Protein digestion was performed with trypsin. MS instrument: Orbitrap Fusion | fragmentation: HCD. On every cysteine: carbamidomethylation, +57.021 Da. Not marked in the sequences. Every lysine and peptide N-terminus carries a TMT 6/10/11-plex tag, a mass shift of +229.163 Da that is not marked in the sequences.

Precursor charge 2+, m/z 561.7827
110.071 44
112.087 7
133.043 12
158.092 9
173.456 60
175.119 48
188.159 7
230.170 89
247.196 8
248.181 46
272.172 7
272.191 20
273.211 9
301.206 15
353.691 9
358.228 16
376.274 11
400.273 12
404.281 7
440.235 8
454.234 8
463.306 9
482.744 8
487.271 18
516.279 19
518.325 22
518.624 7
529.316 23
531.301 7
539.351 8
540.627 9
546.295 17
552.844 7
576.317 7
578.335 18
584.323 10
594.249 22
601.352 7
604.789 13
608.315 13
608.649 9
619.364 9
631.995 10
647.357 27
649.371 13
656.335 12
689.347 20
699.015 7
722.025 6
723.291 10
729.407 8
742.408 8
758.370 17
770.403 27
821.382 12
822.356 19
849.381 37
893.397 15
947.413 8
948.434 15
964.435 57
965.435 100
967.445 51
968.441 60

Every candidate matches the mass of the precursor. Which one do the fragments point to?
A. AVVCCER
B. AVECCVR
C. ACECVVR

Candidate B. b and y ions that find a matching peak: 6 for A, 10 for B and 5 for C.

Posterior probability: 0.99
Ion assignments:
112.087: imm. R-17
133.043: imm. C(cam)
158.092: y1-17
175.119: y1
230.170: tag ion
273.211: a1
301.206: b1
400.273: b2
529.316: b3
594.249: y4
689.347: b4
723.291: y5
821.382: a5
822.356: y6
849.381: b5
948.434: b6